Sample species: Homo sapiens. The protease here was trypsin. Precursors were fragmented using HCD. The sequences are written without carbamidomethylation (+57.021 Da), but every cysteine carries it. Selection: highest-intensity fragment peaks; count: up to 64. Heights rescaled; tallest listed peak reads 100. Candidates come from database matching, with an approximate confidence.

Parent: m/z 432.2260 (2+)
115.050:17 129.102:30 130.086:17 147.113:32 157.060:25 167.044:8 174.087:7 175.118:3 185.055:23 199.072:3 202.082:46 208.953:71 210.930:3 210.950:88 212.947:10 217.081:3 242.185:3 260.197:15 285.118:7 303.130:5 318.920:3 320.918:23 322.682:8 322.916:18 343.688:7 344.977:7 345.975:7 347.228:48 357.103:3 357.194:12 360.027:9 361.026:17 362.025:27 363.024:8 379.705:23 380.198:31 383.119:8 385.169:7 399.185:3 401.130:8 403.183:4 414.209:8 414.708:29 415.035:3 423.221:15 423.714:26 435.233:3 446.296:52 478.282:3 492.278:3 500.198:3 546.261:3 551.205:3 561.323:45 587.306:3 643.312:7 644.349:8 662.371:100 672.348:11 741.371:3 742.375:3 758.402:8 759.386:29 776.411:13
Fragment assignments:
| m/z | ion |
|---|---|
| 129.102 | y1-H2O+ |
| 130.086 | y1-NH3+ |
| 147.113 | y1+ |
| 174.087 | a2+ |
| 185.055 | b2-NH3+ |
| 199.072 | int(TD-H2O) |
| 202.082 | b2+ |
| 217.081 | int(TD) |
| 242.185 | y2-H2O+ |
| 260.197 | y2+ |
| 285.118 | b3-H2O+ |
| 303.130 | b3+ |
| 322.682 | y6-H2O++ |
| 347.228 | y3+ |
| 379.705 | y7-H2O++ |
| 380.198 | y7-NH3++ |
| 401.130 | b4-NH3+ |
| 403.183 | int(TDVS) |
| 423.221 | parent-H2O++ |
| 423.714 | parent-NH3++ |
| 446.296 | y4+ |
| 500.198 | b5-NH3+ |
| 561.323 | y5+ |
| 662.371 | y6+ |
| 758.402 | y7-H2O+ |
| 759.386 | y7-NH3+ |
| 776.411 | y7+ |
Assignment: SNTDVSLK (0.99)
Modified residues: none
Mass error: -2.5 ppm
Share of listed intensity explained: 56%
Cleavages seen: 7 of 7
From protein: MORC family CW-type zinc finger protein 1 (MORC1, Q86VD1)
Protein positions: 734-741
Species: Homo sapiens
Order taken from the database: none